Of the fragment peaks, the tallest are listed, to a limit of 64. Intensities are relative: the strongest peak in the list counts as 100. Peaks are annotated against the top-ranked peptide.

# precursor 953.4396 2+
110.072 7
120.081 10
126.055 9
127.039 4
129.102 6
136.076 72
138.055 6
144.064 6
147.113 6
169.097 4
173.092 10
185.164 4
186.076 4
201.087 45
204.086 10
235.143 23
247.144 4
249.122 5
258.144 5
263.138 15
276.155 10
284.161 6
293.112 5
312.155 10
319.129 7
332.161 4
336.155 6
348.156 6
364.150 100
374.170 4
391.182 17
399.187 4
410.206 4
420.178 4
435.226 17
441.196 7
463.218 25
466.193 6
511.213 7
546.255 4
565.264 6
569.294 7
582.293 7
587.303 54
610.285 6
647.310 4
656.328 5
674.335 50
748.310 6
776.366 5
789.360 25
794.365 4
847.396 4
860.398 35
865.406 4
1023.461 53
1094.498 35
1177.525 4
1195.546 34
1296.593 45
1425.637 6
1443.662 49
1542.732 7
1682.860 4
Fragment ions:
y1	147.113
y2	276.155
y3	391.182
y5	587.303
y6	674.335
y7	789.360
y8	860.398
y9	1023.461
y10	1094.498
y11	1195.546
y12	1296.593
y13	1443.662
y14	1542.732
b2	201.087
b3	364.150
b4	463.218
b5	610.285
y1-H2O	129.102
y2-H2O	258.144
y5-H2O	569.294
y6-H2O	656.328
y11-H2O	1177.525
b7-H2O	794.365
b8-H2O	865.406
a2	173.092
a3	336.155
a4	435.226
a5	582.293
internal YV-CO	235.143
internal VF	247.144
internal FT	249.122
internal YV	263.138
internal SPV	284.161
internal EY	293.112
internal PVD	312.155
internal DSPV	399.187
internal YVF	410.206
internal PVDE	441.196
immonium F	120.081
immonium Y	136.076
Interpretation: AEYVFTTAYADSPVDEK
Assignment confidence: 99%
Mods: none | Formula: C86H124N18O31 | Calculated mass: 1904.8680 Da | Bond coverage: 14 of 16

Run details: The sample originates from Aedes aegypti aegypti. Sample conditions: material: eggshell from mature ovarian follicles; extract: 6 M guanidine hydrochloride extraction, gel band; time: 4 days after blood meal. The sample was digested using trypsin. Data acquired on Q Exactive Plus.